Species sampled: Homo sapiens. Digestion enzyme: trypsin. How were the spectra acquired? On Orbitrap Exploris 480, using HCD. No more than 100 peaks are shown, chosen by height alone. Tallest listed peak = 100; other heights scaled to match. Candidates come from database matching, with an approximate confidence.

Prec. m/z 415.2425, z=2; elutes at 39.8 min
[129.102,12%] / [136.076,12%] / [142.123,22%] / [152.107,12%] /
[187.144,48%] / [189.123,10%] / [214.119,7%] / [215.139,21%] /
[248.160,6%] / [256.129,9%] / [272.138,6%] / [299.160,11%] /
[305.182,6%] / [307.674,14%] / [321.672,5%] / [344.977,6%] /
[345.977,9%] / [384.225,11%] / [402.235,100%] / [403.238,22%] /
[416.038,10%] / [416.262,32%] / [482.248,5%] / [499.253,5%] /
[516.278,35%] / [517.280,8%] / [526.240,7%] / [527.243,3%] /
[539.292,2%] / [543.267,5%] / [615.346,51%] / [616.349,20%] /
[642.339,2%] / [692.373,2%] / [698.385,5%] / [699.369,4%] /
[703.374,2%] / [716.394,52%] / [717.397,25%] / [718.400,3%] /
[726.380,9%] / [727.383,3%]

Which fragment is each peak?
248.160 y2 +TK | 305.182 y3 +G | 402.235 y4 +P | 516.278 y5 +N | 615.346 y6 +V | 716.394 y7 +T | 215.139 b2 +LT | 129.102 y1-H2O | 384.225 y4-H2O | 499.253 y5-NH3 | 698.385 y7-H2O | 699.369 y7-NH3 | 187.144 a2 | 214.119 int. VN | 256.129 int. PGT | 403.238 y4 isotope | 517.280 y5 isotope | 616.349 y6 isotope | 717.397 y7 isotope | 718.400 y7 2nd isotope

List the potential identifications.
LTVNPGTK
How sure: 0.99
Other candidates: none